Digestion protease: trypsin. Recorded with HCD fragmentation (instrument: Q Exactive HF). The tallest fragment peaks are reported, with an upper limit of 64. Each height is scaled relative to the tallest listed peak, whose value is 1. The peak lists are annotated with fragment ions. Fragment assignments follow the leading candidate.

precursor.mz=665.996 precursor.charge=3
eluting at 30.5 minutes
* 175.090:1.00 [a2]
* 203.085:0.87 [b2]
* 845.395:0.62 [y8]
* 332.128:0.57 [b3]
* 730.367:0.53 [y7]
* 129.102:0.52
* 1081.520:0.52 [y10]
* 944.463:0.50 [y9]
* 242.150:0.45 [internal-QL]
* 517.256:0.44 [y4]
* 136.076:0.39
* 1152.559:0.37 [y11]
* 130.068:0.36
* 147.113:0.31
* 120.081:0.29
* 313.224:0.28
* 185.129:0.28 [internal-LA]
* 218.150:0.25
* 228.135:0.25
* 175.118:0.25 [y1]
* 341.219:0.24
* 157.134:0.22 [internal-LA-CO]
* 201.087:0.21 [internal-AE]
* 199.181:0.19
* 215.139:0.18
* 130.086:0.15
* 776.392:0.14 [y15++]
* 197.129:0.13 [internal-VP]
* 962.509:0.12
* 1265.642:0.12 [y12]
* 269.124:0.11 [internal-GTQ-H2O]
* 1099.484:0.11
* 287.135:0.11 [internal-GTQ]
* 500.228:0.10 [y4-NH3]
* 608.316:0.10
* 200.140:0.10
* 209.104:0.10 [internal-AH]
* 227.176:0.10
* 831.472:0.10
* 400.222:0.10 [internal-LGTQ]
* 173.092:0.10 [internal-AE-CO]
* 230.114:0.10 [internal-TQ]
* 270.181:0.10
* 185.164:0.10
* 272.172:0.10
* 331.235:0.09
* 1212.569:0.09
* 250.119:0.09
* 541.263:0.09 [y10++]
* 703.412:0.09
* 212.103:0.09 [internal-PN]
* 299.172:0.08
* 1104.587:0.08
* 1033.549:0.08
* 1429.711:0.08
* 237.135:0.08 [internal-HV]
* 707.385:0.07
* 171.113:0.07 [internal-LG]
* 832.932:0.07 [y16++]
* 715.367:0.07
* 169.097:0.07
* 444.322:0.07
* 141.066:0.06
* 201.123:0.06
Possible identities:
1) MAELGTQLAHVDGGVPNMR: 0.99
Explained intensity: 60%; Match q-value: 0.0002; Neutral mass: 1994.966 Da; Stretches of unproven order: M1-A2, G5-Q7, G13-V15, P16-M18